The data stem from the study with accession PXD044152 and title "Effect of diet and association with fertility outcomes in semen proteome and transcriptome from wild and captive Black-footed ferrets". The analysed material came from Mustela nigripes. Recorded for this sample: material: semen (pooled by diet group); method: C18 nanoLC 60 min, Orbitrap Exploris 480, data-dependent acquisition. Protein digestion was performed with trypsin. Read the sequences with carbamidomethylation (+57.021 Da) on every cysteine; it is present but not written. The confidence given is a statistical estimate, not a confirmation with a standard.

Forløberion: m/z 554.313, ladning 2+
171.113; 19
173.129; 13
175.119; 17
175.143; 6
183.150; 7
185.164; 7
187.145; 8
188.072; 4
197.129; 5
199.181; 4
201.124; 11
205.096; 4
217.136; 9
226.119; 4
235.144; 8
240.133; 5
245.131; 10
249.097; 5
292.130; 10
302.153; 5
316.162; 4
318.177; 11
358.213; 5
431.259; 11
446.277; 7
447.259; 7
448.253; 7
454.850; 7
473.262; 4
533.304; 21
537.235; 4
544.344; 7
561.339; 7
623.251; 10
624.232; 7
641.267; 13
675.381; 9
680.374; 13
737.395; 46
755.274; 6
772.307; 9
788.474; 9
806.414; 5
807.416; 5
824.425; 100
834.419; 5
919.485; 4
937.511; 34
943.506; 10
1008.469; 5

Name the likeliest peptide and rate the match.
GILSGFSATVR
Estimated confidence: 99%

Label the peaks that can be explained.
[(175.119, "y1"), (446.277, "y4"), (533.304, "y5"), (680.374, "y6"), (737.395, "y7"), (824.425, "y8"), (937.511, "y9"), (171.113, "b2"), (358.213, "y3-NH3"), (806.414, "y8-H2O"), (173.129, "int(LS-CO)"), (201.124, "int(LS)"), (205.096, "int(GF)"), (292.130, "int(SGF)")]
Apparently also in the isolation window: QHSSSNMVIMLIGNK [z=3] - y3 318.177, y4 431.259, y5 544.344, b6 641.267, b7 772.307, y7 788.474